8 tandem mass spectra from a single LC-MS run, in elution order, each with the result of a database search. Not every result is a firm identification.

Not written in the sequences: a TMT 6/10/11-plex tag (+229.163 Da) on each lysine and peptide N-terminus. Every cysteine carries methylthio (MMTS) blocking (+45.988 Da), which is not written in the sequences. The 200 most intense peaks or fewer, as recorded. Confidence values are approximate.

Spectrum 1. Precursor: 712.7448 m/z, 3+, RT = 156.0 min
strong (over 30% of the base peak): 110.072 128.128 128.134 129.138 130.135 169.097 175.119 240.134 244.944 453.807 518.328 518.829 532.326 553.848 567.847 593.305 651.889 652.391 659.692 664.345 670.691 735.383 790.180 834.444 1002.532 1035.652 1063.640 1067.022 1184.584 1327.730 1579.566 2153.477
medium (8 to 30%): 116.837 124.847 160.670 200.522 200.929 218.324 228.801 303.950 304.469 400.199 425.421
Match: VRPLPAAEAPAVAAPAYSR
Match probability: 0.90
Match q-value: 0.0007 | Source protein: Heat shock protein beta-1 (HSPB1, G1T3V2) | Termini: one end was not made by the enzyme
Fragment ions: 128.128 reporter ion, 128.134 reporter ion, 129.138 reporter ion, 130.135 reporter ion, 175.119 y(1), 240.134 internal-PAA, 532.326 b(8)^2+, 567.847 b(9)^2+, 593.305 y(5), 651.889 b(11)^2+, 652.391 b(11)^2+ isotope, 664.345 y(6), 735.383 y(7), 834.444 y(8), 1002.532 y(10), 1035.652 a(8), 1063.640 b(8), 1184.584 y(12)-H2O

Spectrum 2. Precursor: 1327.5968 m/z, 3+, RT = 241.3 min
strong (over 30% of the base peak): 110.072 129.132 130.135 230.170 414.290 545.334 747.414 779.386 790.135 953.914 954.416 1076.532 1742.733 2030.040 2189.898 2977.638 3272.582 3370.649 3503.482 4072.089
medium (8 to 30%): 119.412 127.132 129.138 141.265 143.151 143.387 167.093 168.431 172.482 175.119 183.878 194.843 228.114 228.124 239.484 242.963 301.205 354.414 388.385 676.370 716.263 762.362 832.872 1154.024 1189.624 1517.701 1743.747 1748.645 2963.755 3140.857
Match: AIMMASQNLMCGHQDVMVAGGMESMSNVPYVMNR picked at isotope +3
Match probability: 0.85
Other contenders: other (0.15)
Source protein: Acetyl-CoA acetyltransferase, mitochondrial (ACAT1, G1SIJ2)
Fragment ions: 110.072 Imm-H, 127.132 reporter ion, 129.132 reporter ion, 129.138 reporter ion, 130.135 reporter ion, 175.119 y(1), 230.170 cleaved tag, 301.205 b(1), 414.290 b(2), 545.334 b(3), 676.370 b(4), 747.414 b(5), 762.362 y(6)-NH3, 779.386 y(6), 953.914 b(15)^2+, 954.416 b(15)^2+ isotope, 1076.532 b(8), 1154.024 b(19)^2+, 1189.624 b(9)

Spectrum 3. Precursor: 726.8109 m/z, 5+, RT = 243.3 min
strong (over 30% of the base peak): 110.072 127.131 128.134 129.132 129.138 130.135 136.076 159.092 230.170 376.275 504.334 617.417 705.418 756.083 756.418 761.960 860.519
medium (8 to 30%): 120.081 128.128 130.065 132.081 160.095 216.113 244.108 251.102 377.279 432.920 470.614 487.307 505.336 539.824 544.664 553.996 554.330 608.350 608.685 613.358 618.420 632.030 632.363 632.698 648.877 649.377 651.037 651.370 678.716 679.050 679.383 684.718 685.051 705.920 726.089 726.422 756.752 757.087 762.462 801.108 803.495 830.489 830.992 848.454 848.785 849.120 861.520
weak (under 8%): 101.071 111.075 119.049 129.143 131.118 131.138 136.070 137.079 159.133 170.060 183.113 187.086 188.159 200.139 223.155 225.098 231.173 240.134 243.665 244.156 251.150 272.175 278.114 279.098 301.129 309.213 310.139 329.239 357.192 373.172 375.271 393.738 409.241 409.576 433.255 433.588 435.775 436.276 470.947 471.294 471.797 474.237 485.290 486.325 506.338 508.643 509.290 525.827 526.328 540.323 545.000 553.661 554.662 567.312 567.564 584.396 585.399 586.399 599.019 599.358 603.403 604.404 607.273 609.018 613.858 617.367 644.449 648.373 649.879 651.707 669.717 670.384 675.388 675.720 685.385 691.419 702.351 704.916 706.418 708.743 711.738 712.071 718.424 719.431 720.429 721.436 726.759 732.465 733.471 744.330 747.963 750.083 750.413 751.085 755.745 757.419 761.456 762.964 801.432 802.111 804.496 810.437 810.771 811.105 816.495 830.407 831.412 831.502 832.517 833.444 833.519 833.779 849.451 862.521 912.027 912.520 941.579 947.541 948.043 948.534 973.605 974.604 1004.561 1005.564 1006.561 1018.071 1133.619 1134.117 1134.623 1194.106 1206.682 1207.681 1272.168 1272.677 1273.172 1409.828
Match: GKPEAHFALIHYAGTVDYNILGWLQK picked at isotope +1
Match probability: 0.80
Other contenders: GKPEAHFALIHYAGTVDYN[+0.9840]ILGWLQK (0.20)
Fragment ions (top candidate): 101.071 Imm-Q, 110.072 Imm-H, 111.075 Imm-H isotope, 120.081 Imm-F, 127.131 reporter ion, 128.128 reporter ion, 128.134 reporter ion, 129.132 reporter ion, 129.138 reporter ion, 129.143 reporter ion, 130.135 reporter ion, 131.138 reporter ion, 136.076 Imm-Y, 137.079 Imm-Y isotope, 159.092 Imm-W, 160.095 Imm-W isotope, 216.113 internal-GW-CO, 223.155 internal-IH-CO, 230.170 cleaved tag, 231.173 cleaved tag isotope, 244.108 internal-GW, 244.156 y(2)-NH3^2+, 251.102 internal-DY-CO, 251.150 internal-IH, 278.114 internal-YN, 279.098 internal-DY, 301.129 internal-HY, 309.213 y(3)^2+, 357.192 internal-LGW, 373.172 internal-GTVD, 376.275 y(1), 377.279 y(1) isotope, 393.738 y(4)-NH3^2+, 409.241 b(7)^3+, 409.576 b(7)^3+ isotope, 432.920 b(8)^3+, 433.255 b(8)^3+ isotope, 433.588 b(8)^3+ 2nd isotope, 435.775 b(4)^2+, 436.276 b(4)^2+ isotope, 470.614 b(9)^3+, 470.947 b(9)^3+ isotope, 471.294 b(5)^2+, 471.797 b(5)^2+ isotope, 486.325 y(2)-H2O, 487.307 y(6)^2+, 504.334 y(2), 505.336 y(2) isotope, 506.338 y(2) 2nd isotope, 539.824 b(6)^2+, 540.323 b(6)^2+ isotope, 553.996 b(11)^3+, 554.330 b(11)^3+ isotope, 554.662 b(11)^3+ 2nd isotope, 608.350 b(12)^3+, 608.685 b(12)^3+ isotope, 609.018 b(12)^3+ 2nd isotope, 613.358 b(7)^2+, 613.858 b(7)^2+ isotope, 617.417 y(3), 618.420 y(3) isotope, 632.030 b(13)^3+, 632.363 b(13)^3+ isotope, 632.698 b(13)^3+ 2nd isotope, 644.449 b(2), 648.877 b(8)^2+, 649.377 b(8)^2+ isotope, 649.879 b(8)^2+ 2nd isotope, 651.037 b(14)^3+, 651.370 b(14)^3+ isotope, 651.707 b(14)^3+ 2nd isotope, 684.718 b(15)^3+, 685.051 b(15)^3+ isotope, 685.385 b(15)^3+ 2nd isotope, 705.418 b(9)^2+, 705.920 b(9)^2+ isotope, 706.418 b(9)^2+ 2nd isotope, 756.083 b(17)^3+, 756.418 b(17)^3+ isotope, 756.752 b(17)^3+ 2nd isotope, 757.087 b(17)^3+ 3rd isotope, 761.960 b(10)^2+, 762.462 b(10)^2+ isotope, 762.964 b(10)^2+ 2nd isotope, 803.495 y(4), 804.496 y(4) isotope, 810.437 b(18)^3+, 810.771 b(18)^3+ isotope, 811.105 b(18)^3+ 2nd isotope, 830.489 b(11)^2+, 830.992 b(11)^2+ isotope, 848.454 b(19)^3+, 848.785 b(19)^3+ isotope, 849.120 b(19)^3+ 2nd isotope, 849.451 b(19)^3+ 3rd isotope, 860.519 y(5), 861.520 y(5) isotope, 862.521 y(5) 2nd isotope, 912.027 b(12)^2+, 941.579 b(5), 947.541 b(13)^2+, 948.043 b(13)^2+ isotope, 973.605 y(6), 974.604 y(6) isotope, 1133.619 b(17)^2+, 1134.117 b(17)^2+ isotope, 1134.623 b(17)^2+ 2nd isotope, 1272.168 b(19)^2+, 1272.677 b(19)^2+ isotope, 1273.172 b(19)^2+ 2nd isotope, 1409.828 b(9)

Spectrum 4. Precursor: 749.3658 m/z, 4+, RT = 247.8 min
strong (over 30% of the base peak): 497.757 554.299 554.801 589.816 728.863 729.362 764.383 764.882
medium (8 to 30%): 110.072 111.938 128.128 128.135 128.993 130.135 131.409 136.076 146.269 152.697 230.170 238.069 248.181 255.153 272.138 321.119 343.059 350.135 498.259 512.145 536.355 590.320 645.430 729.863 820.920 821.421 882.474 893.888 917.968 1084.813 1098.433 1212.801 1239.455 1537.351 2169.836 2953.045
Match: RGHDAPMIAYDALLAAGSSWDELCR picked at isotope +1
Match probability: 0.90
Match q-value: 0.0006 | Source protein: Inactive ADP-ribosyltransferase ARH2 (G1TTI0)
Fragment ions: 110.072 Imm-H, 128.128 reporter ion, 128.135 reporter ion, 130.135 reporter ion, 136.076 Imm-Y, 230.170 cleaved tag, 350.135 internal-AYD, 497.757 b(7)^2+, 498.259 b(7)^2+ isotope, 554.299 b(8)^2+, 554.801 b(8)^2+ isotope, 589.816 b(9)^2+, 590.320 b(9)^2+ isotope, 728.863 b(11)^2+, 729.362 b(11)^2+ isotope, 729.863 b(11)^2+ 2nd isotope, 764.383 b(12)^2+, 764.882 b(12)^2+ isotope, 820.920 b(13)^2+, 821.421 b(13)^2+ isotope, 1098.433 y(9)

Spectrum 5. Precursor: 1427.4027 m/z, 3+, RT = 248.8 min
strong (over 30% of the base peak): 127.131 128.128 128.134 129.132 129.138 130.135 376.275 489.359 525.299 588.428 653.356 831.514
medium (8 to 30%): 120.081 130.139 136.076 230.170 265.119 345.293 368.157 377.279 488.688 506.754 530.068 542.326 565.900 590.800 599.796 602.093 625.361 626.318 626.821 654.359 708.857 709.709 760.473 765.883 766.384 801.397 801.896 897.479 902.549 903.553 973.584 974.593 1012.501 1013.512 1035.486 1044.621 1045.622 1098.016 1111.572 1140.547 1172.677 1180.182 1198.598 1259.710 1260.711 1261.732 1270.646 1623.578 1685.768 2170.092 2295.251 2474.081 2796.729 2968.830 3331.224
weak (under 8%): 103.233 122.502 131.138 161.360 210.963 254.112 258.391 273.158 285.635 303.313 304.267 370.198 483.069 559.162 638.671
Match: GTHQPFDVSAFNASYTDSGLFGIYTISQAAAAGDVIK picked at isotope +2
Match probability: 0.99
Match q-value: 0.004 | Source protein: Cytochrome b-c1 complex subunit 2, mitochondrial (LOC100347143, G1SKN0)
Fragment ions: 120.081 Imm-F, 127.131 reporter ion, 128.128 reporter ion, 128.134 reporter ion, 129.132 reporter ion, 129.138 reporter ion, 130.135 reporter ion, 130.139 reporter ion, 131.138 reporter ion, 136.076 Imm-Y, 230.170 cleaved tag, 265.119 internal-YT, 376.275 y(1), 377.279 y(1) isotope, 489.359 y(2), 506.754 b(7)^2+, 525.299 b(3), 588.428 y(3), 590.800 b(9)-H2O^2+, 625.361 a(4), 626.318 b(10)-H2O^2+, 626.821 b(10)-H2O^2+ isotope, 653.356 b(4), 654.359 b(4) isotope, 708.857 b(11)^2+, 760.473 y(5), 765.883 b(12)^2+, 766.384 b(12)^2+ isotope, 801.397 b(13)^2+, 801.896 b(13)^2+ isotope, 831.514 y(6), 897.479 b(6), 902.549 y(7), 903.553 y(7) isotope, 973.584 y(8), 974.593 y(8) isotope, 1012.501 b(7), 1013.512 b(7) isotope, 1044.621 y(9), 1045.622 y(9) isotope, 1111.572 b(8), 1172.677 y(10), 1198.598 b(9), 1259.710 y(11), 1260.711 y(11) isotope

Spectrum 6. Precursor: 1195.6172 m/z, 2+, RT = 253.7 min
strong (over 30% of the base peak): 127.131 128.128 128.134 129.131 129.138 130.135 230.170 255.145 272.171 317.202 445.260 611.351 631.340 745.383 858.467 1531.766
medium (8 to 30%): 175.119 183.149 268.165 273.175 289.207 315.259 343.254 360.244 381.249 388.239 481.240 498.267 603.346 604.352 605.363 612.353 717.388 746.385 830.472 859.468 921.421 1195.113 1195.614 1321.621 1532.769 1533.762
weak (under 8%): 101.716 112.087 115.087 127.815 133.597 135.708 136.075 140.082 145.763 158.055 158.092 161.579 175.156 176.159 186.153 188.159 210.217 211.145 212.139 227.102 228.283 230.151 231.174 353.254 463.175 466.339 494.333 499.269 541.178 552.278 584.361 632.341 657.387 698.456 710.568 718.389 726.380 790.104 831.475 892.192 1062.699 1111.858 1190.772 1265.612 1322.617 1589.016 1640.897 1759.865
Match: SAGWNIPIGLLYCDLPEPR picked at isotope +1
Match probability: 0.99
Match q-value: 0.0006
Fragment ions: 112.087 Imm-R-NH3, 127.131 reporter ion, 128.128 reporter ion, 128.134 reporter ion, 129.131 reporter ion, 129.138 reporter ion, 130.135 reporter ion, 136.075 Imm-Y, 158.092 y(1)-NH3, 175.119 y(1), 183.149 internal-IP-CO, 211.145 internal-IP, 227.102 internal-PE, 230.170 cleaved tag, 231.174 cleaved tag isotope, 255.145 y(2)-NH3, 268.165 internal-PIG, 272.171 y(2), 273.175 y(2) isotope, 289.207 a(1), 317.202 b(1), 360.244 a(2), 381.249 internal-IPIG, 388.239 b(2), 445.260 b(3), 481.240 y(4)-NH3, 494.333 internal-PIGLL, 498.267 y(4), 499.269 y(4) isotope, 541.178 internal-LYCD, 603.346 a(4), 604.352 a(4) isotope, 611.351 y(5), 612.353 y(5) isotope, 631.340 b(4), 632.341 b(4) isotope, 717.388 a(5), 718.389 a(5) isotope, 726.380 y(6), 745.383 b(5), 746.385 b(5) isotope, 830.472 a(6), 831.475 a(6) isotope, 858.467 b(6), 859.468 b(6) isotope, 1195.113 parent^2+, 1195.614 parent^2+ isotope, 1321.621 y(11), 1322.617 y(11) isotope, 1531.766 y(13), 1532.769 y(13) isotope, 1533.762 y(13) 2nd isotope

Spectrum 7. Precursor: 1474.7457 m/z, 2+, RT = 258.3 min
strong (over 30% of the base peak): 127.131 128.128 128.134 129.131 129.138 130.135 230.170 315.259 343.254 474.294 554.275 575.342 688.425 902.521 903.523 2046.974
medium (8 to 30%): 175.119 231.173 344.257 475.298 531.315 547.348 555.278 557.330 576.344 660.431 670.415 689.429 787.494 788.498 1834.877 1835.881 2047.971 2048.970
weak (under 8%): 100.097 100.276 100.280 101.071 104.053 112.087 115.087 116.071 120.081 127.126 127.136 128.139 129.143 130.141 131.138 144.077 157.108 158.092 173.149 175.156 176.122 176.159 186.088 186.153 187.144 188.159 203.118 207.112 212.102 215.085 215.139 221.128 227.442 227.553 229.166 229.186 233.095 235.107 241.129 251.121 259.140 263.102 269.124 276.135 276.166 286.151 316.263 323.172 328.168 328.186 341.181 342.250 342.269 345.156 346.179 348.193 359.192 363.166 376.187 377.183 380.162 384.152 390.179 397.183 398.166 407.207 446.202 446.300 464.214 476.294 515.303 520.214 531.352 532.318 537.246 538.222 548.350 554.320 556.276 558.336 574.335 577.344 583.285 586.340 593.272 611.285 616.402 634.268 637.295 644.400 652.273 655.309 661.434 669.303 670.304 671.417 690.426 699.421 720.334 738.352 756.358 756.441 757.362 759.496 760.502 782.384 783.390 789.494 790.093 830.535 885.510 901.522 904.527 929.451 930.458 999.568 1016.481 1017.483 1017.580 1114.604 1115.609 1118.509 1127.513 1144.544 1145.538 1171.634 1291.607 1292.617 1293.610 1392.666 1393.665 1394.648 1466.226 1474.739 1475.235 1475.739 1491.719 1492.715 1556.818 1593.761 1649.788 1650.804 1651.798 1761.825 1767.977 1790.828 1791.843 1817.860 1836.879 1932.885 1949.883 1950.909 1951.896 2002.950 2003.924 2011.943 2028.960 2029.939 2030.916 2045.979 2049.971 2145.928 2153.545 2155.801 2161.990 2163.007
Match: IMTLVDPN[+0.9840]GQGTVTFQSFIDFMTR
Match probability: 0.98
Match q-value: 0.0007 | Source protein: F-actin cross-linking protein (ACTN2, G1TEM1)
Fragment ions: 101.071 Imm-Q, 104.053 Imm-M, 112.087 Imm-R-NH3, 120.081 Imm-F, 127.126 reporter ion, 127.131 reporter ion, 127.136 reporter ion, 128.128 reporter ion, 128.134 reporter ion, 128.139 reporter ion, 129.131 reporter ion, 129.138 reporter ion, 129.143 reporter ion, 130.135 reporter ion, 130.141 reporter ion, 131.138 reporter ion, 157.108 y(1)-H2O, 158.092 y(1)-NH3, 175.119 y(1), 176.122 y(1) isotope, 186.088 internal-GQ, 187.144 internal-TL-CO, 207.112 internal-SF-CO, 215.085 internal-MT-H2O, 215.139 internal-TL, 230.170 cleaved tag, 231.173 cleaved tag isotope, 233.095 internal-MT, 235.107 internal-SF, 259.140 y(2)-NH3, 263.102 internal-DF, 276.135 internal-FQ, 276.166 y(2), 315.259 a(1), 316.263 a(1) isotope, 328.168 internal-MTL-H2O, 328.186 internal-LVD, 343.254 b(1), 344.257 b(1) isotope, 345.156 internal-FQS-H2O, 346.179 internal-MTL, 348.193 internal-VTF, 359.192 internal-GTVT, 363.166 internal-FQS, 376.187 internal-FID, 377.183 internal-TFQ, 380.162 internal-FMT, 390.179 y(3)-NH3, 398.166 internal-PN[+0.9840]GQ, 407.207 y(3), 446.300 a(2), 464.214 internal-TFQS, 474.294 b(2), 475.298 b(2) isotope, 537.246 y(4)-NH3, 547.348 a(3), 548.350 a(3) isotope, 554.275 y(4), 555.278 y(4) isotope, 557.330 b(3)-H2O, 558.336 b(3)-H2O isotope, 575.342 b(3), 576.344 b(3) isotope, 577.344 b(3) 2nd isotope, 652.273 y(5)-NH3, 660.431 a(4), 661.434 a(4) isotope, 669.303 y(5), 670.304 y(5) isotope, 670.415 b(4)-H2O, 671.417 b(4)-H2O isotope, 688.425 b(4), 689.429 b(4) isotope, 759.496 a(5), 760.502 a(5) isotope, 782.384 y(6), 783.390 y(6) isotope, 787.494 b(5), 788.498 b(5) isotope, 902.521 b(6), 903.523 b(6) isotope, 904.527 b(6) 2nd isotope, 929.451 y(7), 930.458 y(7) isotope, 999.568 b(7), 1016.481 y(8), 1017.483 y(8) isotope, 1114.604 b(8), 1115.609 b(8) isotope, 1127.513 y(9)-NH3, 1144.544 y(9), 1145.538 y(9) isotope, 1291.607 y(10), 1292.617 y(10) isotope, 1293.610 y(10) 2nd isotope, 1392.666 y(11), 1393.665 y(11) isotope, 1466.226 parent-NH3^2+, 1474.739 parent^2+, 1475.235 parent^2+ isotope, 1475.739 parent^2+ 2nd isotope, 1491.719 y(12), 1492.715 y(12) isotope, 1556.818 b(13), 1649.788 y(14), 1650.804 y(14) isotope, 1651.798 y(14) 2nd isotope, 1817.860 y(16)-NH3, 1834.877 y(16), 1835.881 y(16) isotope, 1836.879 y(16) 2nd isotope, 1932.885 y(17)-NH3, 2028.960 y(18)-H2O, 2029.939 y(18)-NH3, 2046.974 y(18), 2047.971 y(18) isotope, 2048.970 y(18) 2nd isotope, 2049.971 y(18) 3rd isotope, 2161.990 y(19), 2163.007 y(19) isotope

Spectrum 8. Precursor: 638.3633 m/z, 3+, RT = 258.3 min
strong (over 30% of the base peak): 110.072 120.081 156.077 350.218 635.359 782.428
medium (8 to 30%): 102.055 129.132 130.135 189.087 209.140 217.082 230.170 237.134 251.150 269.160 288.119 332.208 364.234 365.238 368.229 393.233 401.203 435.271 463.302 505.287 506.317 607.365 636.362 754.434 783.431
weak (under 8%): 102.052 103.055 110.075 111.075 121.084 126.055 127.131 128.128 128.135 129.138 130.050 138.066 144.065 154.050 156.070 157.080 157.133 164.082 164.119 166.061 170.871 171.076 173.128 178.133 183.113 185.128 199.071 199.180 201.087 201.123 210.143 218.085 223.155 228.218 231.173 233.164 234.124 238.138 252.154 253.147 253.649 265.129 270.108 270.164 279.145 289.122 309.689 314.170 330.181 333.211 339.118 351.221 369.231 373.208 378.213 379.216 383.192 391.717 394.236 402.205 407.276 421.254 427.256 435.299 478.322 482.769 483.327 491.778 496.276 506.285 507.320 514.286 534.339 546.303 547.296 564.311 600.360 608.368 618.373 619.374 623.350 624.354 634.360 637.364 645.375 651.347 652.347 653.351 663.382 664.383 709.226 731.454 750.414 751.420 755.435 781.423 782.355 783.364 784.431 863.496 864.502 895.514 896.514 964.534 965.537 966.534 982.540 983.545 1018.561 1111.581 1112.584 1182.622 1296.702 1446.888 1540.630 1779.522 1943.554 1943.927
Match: YLEFISEAIIHVLH
Match probability: 0.99
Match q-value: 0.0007 | Source protein: Myoglobin (MB, P02170) | Termini: one end was not made by the enzyme
Fragment ions: 102.055 Imm-E, 110.072 Imm-H, 111.075 Imm-H isotope, 120.081 Imm-F, 121.084 Imm-F isotope, 127.131 reporter ion, 128.128 reporter ion, 128.135 reporter ion, 129.132 reporter ion, 129.138 reporter ion, 130.135 reporter ion, 138.066 y(1)-H2O, 156.077 y(1), 157.080 y(1) isotope, 157.133 internal-AI-CO, 173.128 internal-IS-CO, 183.113 internal-IS-H2O, 185.128 internal-AI, 189.087 internal-SE-CO, 199.071 internal-SE-H2O, 201.087 internal-EA, 201.123 internal-IS, 209.140 internal-HV-CO, 210.143 internal-HV-CO isotope, 217.082 internal-SE, 218.085 internal-SE isotope, 230.170 cleaved tag, 231.173 cleaved tag isotope, 237.134 internal-HV, 238.138 internal-HV isotope, 251.150 y(2)-H2O, 252.154 y(2)-H2O isotope, 253.147 y(4)^2+, 269.160 y(2), 270.108 internal-SEA-H2O, 270.164 y(2) isotope, 288.119 internal-SEA, 289.122 internal-SEA isotope, 309.689 y(5)^2+, 314.170 internal-EAI, 350.218 y(3)-H2O, 351.221 y(3)-H2O isotope, 364.234 internal-IIH, 368.229 y(3), 369.231 y(3) isotope, 393.233 b(1), 394.236 b(1) isotope, 401.203 internal-ISEA, 402.205 internal-ISEA isotope, 427.256 internal-EAII, 435.271 internal-AIIH, 463.302 internal-IIHV, 478.322 a(2), 505.287 y(4), 506.317 b(2), 507.320 b(2) isotope, 607.365 a(3), 608.368 a(3) isotope, 618.373 y(5), 619.374 y(5) isotope, 635.359 b(3), 636.362 b(3) isotope, 637.364 b(3) 2nd isotope, 731.454 y(6), 754.434 a(4), 755.435 a(4) isotope, 782.428 b(4), 783.431 b(4) isotope, 784.431 b(4) 2nd isotope, 895.514 b(5), 896.514 b(5) isotope, 964.534 b(6)-H2O, 965.537 b(6)-H2O isotope, 966.534 b(6)-H2O 2nd isotope, 982.540 b(6), 983.545 b(6) isotope, 1018.561 y(9), 1111.581 b(7), 1112.584 b(7) isotope, 1182.622 b(8)

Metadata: The analysed material came from Oryctolagus cuniculus. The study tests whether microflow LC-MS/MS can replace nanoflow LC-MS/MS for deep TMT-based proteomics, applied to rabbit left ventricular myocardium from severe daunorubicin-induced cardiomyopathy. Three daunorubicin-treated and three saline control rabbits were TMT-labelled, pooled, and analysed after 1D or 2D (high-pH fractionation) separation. Conditions of this sample: strain: New Zealand White; material: left ventricular myocardium; tmt channels: daunorubicin-treated and saline control, 3 animals each. Proteins were proteolysed with trypsin. Acquisition details: instrument Q Exactive, fragmentation HCD.